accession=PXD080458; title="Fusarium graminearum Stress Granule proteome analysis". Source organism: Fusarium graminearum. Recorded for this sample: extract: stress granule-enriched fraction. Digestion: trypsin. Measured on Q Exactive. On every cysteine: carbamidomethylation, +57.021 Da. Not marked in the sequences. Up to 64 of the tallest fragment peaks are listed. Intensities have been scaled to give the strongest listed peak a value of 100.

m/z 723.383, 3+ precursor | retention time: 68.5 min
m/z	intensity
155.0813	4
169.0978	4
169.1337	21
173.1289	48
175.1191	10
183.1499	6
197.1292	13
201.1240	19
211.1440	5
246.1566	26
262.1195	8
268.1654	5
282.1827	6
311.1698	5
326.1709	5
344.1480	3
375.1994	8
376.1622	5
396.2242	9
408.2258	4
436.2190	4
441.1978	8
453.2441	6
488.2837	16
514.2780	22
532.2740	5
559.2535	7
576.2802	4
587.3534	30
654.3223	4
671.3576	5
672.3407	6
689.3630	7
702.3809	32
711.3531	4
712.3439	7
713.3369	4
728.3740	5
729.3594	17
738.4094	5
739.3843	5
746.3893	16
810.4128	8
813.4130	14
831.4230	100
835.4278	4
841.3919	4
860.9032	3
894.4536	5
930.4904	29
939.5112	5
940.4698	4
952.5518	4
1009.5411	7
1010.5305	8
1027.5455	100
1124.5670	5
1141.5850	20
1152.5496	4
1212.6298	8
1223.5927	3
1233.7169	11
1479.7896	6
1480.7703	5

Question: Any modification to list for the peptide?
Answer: The answer is no.

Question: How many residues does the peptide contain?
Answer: Its length is 20 residues.

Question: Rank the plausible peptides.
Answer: TVFNNLGPLANPVEDVLEAR
P(correct): 99%

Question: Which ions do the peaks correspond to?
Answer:
| m/z | ion |
|---|---|
| 175.1191 | y1 |
| 246.1566 | y2 |
| 375.1994 | y3 |
| 488.2837 | y4 |
| 587.3534 | y5 |
| 702.3809 | y6 |
| 831.4230 | y7 |
| 930.4904 | y8 |
| 514.2780 | y9²⁺ |
| 1212.6298 | y11 |
| 1479.7896 | y14 |
| 201.1240 | b2 |
| 576.2802 | b5 |
| 689.3630 | b6 |
| 746.3893 | b7 |
| 813.4130 | y7-H2O |
| 559.2535 | b5-NH3 |
| 671.3576 | b6-H2O |
| 672.3407 | b6-NH3 |
| 728.3740 | b7-H2O |
| 729.3594 | b7-NH3 |
| 1009.5411 | b10-H2O |
| 1010.5305 | b10-NH3 |
| 1124.5670 | b11-NH3 |
| 173.1289 | a2 |
| 155.0813 | int(GP) |
| 169.1337 | int(PV-CO) |
| 183.1499 | int(PL-CO) |
| 197.1292 | int(PV) |
| 211.1440 | int(PL) |
| 262.1195 | int(FN) |
| 268.1654 | int(LGP) |
| 282.1827 | int(PLA) |
| 311.1698 | int(NPV) |
| 326.1709 | int(PVE) |
| 344.1480 | int(VED) |
| 376.1622 | int(FNN) |
| 396.2242 | int(PLAN) |
| 441.1978 | int(PVED) |